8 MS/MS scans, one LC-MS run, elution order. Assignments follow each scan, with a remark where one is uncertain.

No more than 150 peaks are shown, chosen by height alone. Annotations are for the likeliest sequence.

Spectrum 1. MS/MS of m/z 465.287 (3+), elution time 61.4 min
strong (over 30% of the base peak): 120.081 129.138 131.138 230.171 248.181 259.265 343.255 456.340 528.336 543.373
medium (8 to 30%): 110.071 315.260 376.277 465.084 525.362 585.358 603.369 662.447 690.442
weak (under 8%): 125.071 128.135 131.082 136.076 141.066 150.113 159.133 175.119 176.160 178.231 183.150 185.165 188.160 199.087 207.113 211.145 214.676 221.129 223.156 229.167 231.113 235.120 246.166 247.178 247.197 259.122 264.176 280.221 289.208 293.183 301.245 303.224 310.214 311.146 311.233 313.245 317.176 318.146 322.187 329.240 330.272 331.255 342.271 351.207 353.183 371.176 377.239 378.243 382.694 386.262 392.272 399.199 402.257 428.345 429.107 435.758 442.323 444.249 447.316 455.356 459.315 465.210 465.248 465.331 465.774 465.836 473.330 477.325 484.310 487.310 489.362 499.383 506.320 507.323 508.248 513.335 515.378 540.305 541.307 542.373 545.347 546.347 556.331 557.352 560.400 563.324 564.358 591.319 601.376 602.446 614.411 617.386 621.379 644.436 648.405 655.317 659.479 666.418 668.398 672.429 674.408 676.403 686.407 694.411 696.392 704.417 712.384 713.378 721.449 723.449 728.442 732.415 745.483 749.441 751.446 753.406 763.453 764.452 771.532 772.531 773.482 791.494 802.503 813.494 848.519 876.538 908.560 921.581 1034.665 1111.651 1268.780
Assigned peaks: none
Leading candidate: unidentified

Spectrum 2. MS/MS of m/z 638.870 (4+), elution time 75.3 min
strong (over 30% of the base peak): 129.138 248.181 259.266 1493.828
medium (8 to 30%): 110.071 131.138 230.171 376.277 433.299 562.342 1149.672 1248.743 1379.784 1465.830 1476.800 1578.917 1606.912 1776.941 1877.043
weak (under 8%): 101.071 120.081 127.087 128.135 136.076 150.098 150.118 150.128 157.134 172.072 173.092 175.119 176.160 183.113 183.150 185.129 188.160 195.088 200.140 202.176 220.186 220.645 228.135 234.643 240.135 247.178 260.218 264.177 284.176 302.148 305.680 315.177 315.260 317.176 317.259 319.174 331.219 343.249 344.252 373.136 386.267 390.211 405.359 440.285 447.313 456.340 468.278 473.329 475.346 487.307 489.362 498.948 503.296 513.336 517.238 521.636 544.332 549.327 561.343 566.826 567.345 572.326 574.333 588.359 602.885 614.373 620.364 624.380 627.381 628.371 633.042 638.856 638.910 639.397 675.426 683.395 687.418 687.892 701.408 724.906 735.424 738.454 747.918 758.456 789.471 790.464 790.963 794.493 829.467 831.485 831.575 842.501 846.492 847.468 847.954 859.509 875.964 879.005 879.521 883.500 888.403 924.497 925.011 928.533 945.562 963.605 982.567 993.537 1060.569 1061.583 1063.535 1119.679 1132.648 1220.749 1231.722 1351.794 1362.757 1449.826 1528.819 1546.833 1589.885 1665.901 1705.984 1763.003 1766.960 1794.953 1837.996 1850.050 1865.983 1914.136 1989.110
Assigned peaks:
reporter ion 128.135
reporter ion 129.138
reporter ion 131.138
internal GN 172.072
internal NI-CO 200.140
internal NI 228.135
intact tag 230.171
y1 376.277
y2 433.299
y3-H2O 544.332
y3 562.342
b8-NH3^2 566.826
y4 675.426
y5 789.471
y6-NH3 829.467
y6 846.492
y7-NH3 928.533
y7 945.562
b8-NH3 1132.648
b8 1149.672
a9 1220.749
b9-NH3 1231.722
b9 1248.743
a10 1351.794
b10-NH3 1362.757
b10 1379.784
a11 1465.830
b11-NH3 1476.800
b11 1493.828
a12 1578.917
b12-NH3 1589.885
b12 1606.912
b13 1705.984
b14 1763.003
b15 1877.043
Leading candidate: [+229.1629]-RPRPNVAEVMNIVGNIEGK[+229.1629] as its M+1 isotope
Conf.: secure
Mods: a TMT 6/10/11-plex tag on the N-terminus and a TMT 6/10/11-plex tag on K19; Theoretical neutral mass: 2550.4470 Da; Bonds covered: 11 of 18; Taxon: Bacillus subtilis; Order taken from the database: R1-E8

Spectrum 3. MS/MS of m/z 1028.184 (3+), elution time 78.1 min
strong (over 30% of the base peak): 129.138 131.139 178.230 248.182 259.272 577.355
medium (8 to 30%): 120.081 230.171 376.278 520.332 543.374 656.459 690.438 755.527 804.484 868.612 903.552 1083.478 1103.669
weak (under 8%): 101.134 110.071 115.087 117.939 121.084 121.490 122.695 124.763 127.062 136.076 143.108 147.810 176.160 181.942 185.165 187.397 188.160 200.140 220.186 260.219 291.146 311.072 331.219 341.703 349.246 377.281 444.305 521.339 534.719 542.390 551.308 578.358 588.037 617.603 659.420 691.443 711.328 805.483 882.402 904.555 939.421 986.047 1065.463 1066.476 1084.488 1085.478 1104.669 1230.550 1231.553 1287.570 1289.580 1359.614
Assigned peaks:
immonium F 120.081
immonium F iso1 121.084
reporter ion 129.138
reporter ion 131.139
intact tag 230.171
a1 349.246
y1 376.278
y1 iso1 377.281
y3 520.332
y3 iso1 521.339
b3 551.308
y4 577.355
y4 iso1 578.358
y5 690.438
y5 iso1 691.443
y6 804.484
y6 iso1 805.483
b7 882.402
y7 903.552
y7 iso1 904.555
b8 939.421
b10-H2O 1065.463
b10 1083.478
b10 iso1 1084.488
y9 1103.669
y9 iso1 1104.669
b11 1230.550
b11 iso1 1231.553
b12 1287.570
Leading candidate: [+229.1629]-FSSC[+57.0215]GGGGGSFGAGGGFGSRSLVNLGGSK[+229.1629] as its M+3 isotope
Conf.: secure
Mods: a TMT 6/10/11-plex tag on the N-terminus, carbamidomethylation on C4 and a TMT 6/10/11-plex tag on K29; Theoretical neutral mass: 3078.5347 Da; Bonds covered: 13 of 28; Taxon: Homo sapiens; Order taken from the database: F1-S3, C4-G7, G9-S10, A13-R20, S21-L22, G27-S28

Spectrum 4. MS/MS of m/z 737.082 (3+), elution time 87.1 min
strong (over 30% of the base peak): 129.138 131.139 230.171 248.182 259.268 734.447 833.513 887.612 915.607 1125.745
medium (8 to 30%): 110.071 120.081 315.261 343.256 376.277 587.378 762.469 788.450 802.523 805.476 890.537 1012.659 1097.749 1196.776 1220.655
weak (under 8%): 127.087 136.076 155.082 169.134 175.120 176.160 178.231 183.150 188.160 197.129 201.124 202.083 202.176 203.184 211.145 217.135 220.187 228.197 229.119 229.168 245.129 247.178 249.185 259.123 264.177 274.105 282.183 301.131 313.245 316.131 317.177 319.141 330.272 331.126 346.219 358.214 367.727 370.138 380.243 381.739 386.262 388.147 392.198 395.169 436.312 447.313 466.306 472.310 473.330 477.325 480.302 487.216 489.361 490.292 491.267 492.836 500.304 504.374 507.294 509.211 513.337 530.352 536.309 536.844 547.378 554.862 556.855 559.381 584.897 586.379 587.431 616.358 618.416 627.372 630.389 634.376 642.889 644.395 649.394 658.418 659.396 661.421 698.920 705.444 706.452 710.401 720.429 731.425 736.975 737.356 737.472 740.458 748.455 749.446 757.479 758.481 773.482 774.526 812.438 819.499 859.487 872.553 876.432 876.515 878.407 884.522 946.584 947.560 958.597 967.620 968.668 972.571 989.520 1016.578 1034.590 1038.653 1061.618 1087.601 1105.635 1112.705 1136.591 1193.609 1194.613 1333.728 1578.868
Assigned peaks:
immonium F 120.081
reporter ion 129.138
reporter ion 131.139
intact tag 230.171
a1 315.261
b1 343.256
y1 376.277
b2 490.292
y2 536.309
y3 649.394
y4 720.429
y11^2 731.425
b5-CH4SO 812.438
y5 819.499
b5 876.432
b6 989.520
b7 1136.591
b8 1193.609
b8 iso1 1194.613
Leading candidate: [+229.1629]-LM[+15.9949]QEEIFGPVVAIC[+57.0215]K[+229.1629] as its M+1 isotope
Conf.: probable
Mods: a TMT 6/10/11-plex tag on the N-terminus, oxidation on M2, carbamidomethylation on C14 and a TMT 6/10/11-plex tag on K15; Theoretical neutral mass: 2207.2100 Da; Bonds covered: 12 of 14; Taxon: Bacillus subtilis; Order taken from the database: Q3-E4, P9-V10

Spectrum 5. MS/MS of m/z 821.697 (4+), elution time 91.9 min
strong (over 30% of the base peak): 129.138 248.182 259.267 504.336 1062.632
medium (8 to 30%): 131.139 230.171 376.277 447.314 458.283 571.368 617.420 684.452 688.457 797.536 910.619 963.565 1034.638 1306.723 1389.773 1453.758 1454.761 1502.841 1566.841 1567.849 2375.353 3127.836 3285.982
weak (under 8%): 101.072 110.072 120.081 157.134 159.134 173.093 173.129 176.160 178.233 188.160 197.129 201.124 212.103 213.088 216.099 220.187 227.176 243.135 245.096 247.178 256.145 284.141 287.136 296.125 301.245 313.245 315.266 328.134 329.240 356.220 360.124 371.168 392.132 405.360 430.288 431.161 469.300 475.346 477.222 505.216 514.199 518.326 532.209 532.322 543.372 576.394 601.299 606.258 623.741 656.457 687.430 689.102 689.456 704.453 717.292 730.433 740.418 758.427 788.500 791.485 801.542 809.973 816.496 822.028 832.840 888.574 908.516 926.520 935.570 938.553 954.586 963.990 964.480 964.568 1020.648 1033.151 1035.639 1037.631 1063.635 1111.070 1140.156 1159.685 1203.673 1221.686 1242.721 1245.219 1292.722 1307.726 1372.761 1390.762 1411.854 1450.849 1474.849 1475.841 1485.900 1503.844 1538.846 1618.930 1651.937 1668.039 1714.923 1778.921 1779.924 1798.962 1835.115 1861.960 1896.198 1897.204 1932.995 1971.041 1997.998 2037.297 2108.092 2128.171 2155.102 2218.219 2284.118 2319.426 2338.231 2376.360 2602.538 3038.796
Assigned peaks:
immonium Q 101.072
immonium F 120.081
reporter ion 129.138
reporter ion 131.139
intact tag 230.171
internal TGQ 287.136
internal PDM[+15.9949] 360.124
y1 376.277
internal PM[+31.9898]M 392.132
y2-NH3 430.288
internal PDM[+15.9949]A 431.161
y2 447.314
y3 504.336
internal PM[+31.9898]MI 505.216
internal PDM[+15.9949]AT 532.209
y4 617.420
y5 688.457
y5 iso1 689.456
internal PM[+31.9898]MIPD 717.292
a5 788.500
y6 801.542
b5 816.496
y7 888.574
a6 935.570
b6 963.565
b6 iso1 964.568
a7 1034.638
a7 iso1 1035.639
b7 1062.632
b7 iso1 1063.635
b8 1159.685
b10 1453.758
b10 iso1 1454.761
a11 1538.846
b11 1566.841
b11 iso1 1567.849
b13 1778.921
b13 iso1 1779.924
b14-CH4SO 1861.960
b15-CH4SO 1932.995
Leading candidate: [+229.1629]-RVSPFFVPM[+31.9898]MIPDM[+15.9949]ATGQISIALGAK[+229.1629]
Conf.: uncertain
Other candidates: [+229.1629]-RVSPFFVPMM[+31.9898]IPDM[+15.9949]ATGQISIALGAK[+229.1629] [outside chance]
These differ only in where the modification sits.
Taxon: Bacillus subtilis

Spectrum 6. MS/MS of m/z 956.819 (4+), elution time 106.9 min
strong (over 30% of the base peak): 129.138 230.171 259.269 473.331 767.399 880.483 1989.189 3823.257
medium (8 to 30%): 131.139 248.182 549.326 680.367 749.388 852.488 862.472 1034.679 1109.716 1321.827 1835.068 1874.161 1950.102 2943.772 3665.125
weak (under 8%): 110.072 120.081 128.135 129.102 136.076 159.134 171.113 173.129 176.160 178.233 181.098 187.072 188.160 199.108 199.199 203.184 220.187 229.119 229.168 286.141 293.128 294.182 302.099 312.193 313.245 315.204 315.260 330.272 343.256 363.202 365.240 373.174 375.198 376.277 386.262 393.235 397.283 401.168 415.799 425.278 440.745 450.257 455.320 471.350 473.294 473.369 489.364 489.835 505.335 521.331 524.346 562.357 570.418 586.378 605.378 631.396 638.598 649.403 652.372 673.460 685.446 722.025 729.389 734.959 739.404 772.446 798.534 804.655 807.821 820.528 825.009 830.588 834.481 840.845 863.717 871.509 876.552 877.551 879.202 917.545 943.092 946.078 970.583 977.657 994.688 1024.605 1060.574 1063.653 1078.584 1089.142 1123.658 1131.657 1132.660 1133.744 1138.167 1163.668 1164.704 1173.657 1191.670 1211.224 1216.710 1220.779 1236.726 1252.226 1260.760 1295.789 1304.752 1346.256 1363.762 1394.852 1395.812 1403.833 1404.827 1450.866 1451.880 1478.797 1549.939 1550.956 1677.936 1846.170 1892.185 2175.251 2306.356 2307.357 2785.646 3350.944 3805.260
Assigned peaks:
immonium F 120.081
reporter ion 128.135
reporter ion 129.138
reporter ion 131.139
immonium Y 136.076
internal PT-CO 171.113
internal PT-H2O 181.098
internal GE 187.072
internal PT 199.108
internal EV 229.119
intact tag 230.171
internal GEV 286.141
internal IPT-H2O 294.182
internal DGE 302.099
internal IPT 312.193
a1 365.240
y1 376.277
b1 393.235
internal DGEV 401.168
y3^2 415.799
internal IPTL 425.278
b2 450.257
y2-H2O 455.320
internal LK[+229.1629] 471.350
internal K[+229.1629]D 473.294
y2 473.331
internal FK[+229.1629] 505.335
a3 521.331
internal PTLLV 524.346
b3 549.326
internal GFK[+229.1629] 562.357
internal VLK[+229.1629] 570.418
internal LK[+229.1629]D 586.378
a4 652.372
b4 680.367
internal VLK[+229.1629]D 685.446
a5 739.404
b5-H2O 749.388
b5 767.399
y11^2 825.009
y3 830.588
a6 852.488
b6-H2O 862.472
b6 880.483
y4 977.657
y5 1034.679
b8-H2O 1060.574
b8 1078.584
y6 1133.744
a9 1163.668
b9-H2O 1173.657
b9 1191.670
y7 1220.779
b10 1304.752
y8 1321.827
b11 1403.833
b11 iso1 1404.827
y9 1450.866
y9 iso1 1451.880
y10 1549.939
y13 1835.068
a13 1846.170
b13 1874.161
y14 1950.102
b14 1989.189
b16 2175.251
y15 2307.357
y21 2943.772
b25 3350.944
p 3823.257
Leading candidate: [+229.1629]-YGVMSIPTLLVLK[+229.1629]DGEVVETSVGFK[+229.1629]PK[+229.1629] as its M+1 isotope
Conf.: secure
Mods: a TMT 6/10/11-plex tag on the N-terminus, a TMT 6/10/11-plex tag on K13, a TMT 6/10/11-plex tag on K25 and a TMT 6/10/11-plex tag on K27; Theoretical neutral mass: 3822.2392 Da; Bonds covered: 24 of 26; Taxon: Bacillus subtilis; Order taken from the database: P7-T8, G15-E16

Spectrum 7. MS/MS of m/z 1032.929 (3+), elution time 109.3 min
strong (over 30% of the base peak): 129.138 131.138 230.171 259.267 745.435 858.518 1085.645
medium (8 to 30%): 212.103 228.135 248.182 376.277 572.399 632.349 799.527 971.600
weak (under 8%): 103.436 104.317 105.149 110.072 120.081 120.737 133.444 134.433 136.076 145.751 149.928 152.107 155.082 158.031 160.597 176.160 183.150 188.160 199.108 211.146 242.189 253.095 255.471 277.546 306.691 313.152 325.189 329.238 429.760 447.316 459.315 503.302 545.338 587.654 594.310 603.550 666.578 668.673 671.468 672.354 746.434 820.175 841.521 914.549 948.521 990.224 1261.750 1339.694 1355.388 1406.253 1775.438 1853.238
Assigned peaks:
immonium H 110.072
immonium F 120.081
reporter ion 129.138
reporter ion 131.138
internal GAV 228.135
intact tag 230.171
internal PNT 313.152
internal IPN 325.189
b1 329.238
y1 376.277
y2-CH4SO 459.315
b3 503.302
y3-CH4SO 572.399
b4 632.349
y4-CH4SO 671.468
b5 745.435
b5 iso1 746.434
y6-CH4SO 799.527
b6 858.518
y7-CH4SO 914.549
b7 971.600
b8 1085.645
y10-CH4SO 1261.750
Leading candidate: [+229.1629]-VSSELLINIFIPNTPLHDGAVIM[+15.9949]K[+229.1629] as its M+1 isotope
Conf.: probable
Mods: a TMT 6/10/11-plex tag on the N-terminus, oxidation on M23 and a TMT 6/10/11-plex tag on K24; Theoretical neutral mass: 3094.7506 Da; Bonds covered: 8 of 23; Taxon: Bacillus subtilis; Order taken from the database: I9-M23

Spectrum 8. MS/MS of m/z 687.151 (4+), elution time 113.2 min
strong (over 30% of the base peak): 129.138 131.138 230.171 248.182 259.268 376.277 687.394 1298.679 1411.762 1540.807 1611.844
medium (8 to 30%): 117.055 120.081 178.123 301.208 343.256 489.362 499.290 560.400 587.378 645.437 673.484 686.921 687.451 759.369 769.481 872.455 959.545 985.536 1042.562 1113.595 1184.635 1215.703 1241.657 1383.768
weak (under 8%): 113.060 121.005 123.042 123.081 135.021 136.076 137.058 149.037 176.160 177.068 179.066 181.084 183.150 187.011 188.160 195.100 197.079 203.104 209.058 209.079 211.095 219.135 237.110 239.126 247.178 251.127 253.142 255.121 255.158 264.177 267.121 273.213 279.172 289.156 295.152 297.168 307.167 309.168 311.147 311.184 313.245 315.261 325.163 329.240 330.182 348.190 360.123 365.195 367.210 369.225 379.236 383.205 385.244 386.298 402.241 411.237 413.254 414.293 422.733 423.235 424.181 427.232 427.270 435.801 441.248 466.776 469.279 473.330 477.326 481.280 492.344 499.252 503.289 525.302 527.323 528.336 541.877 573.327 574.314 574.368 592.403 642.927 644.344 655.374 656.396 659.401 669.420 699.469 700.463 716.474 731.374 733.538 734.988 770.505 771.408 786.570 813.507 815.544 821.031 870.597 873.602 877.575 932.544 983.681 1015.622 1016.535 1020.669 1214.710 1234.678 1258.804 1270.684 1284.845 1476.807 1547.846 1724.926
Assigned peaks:
immonium F 120.081
reporter ion 129.138
reporter ion 131.138
intact tag 230.171
y1 376.277
internal SILA 385.244
y2 489.362
y3 560.400
y4 673.484
a5 731.374
b5 759.369
y5 786.570
b6 872.455
y6 873.602
b7 985.536
y7 1020.669
b8 1042.562
b9 1113.595
b10 1184.635
y22^2 1214.710
b12-CH4SO 1234.678
b11 1241.657
a12 1270.684
b12 1298.679
a13 1383.768
b13 1411.762
b14-CH4SO 1476.807
b14 1540.807
b15-CH4SO 1547.846
b15 1611.844
b16 1724.926
Leading candidate: [+229.1629]-SM[+15.9949]TGHLLGAAGGIEAIFSILAIK[+229.1629] as its M+1 isotope
Conf.: probable
Mods: a TMT 6/10/11-plex tag on the N-terminus, oxidation on M2 and a TMT 6/10/11-plex tag on K23; Theoretical neutral mass: 2743.5712 Da; Bonds covered: 19 of 22; Taxon: Bacillus subtilis; Order taken from the database: M2-H5

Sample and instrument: Organism: Bacillus subtilis PY79. Protease used: trypsin. Acquisition instrument: Orbitrap Fusion.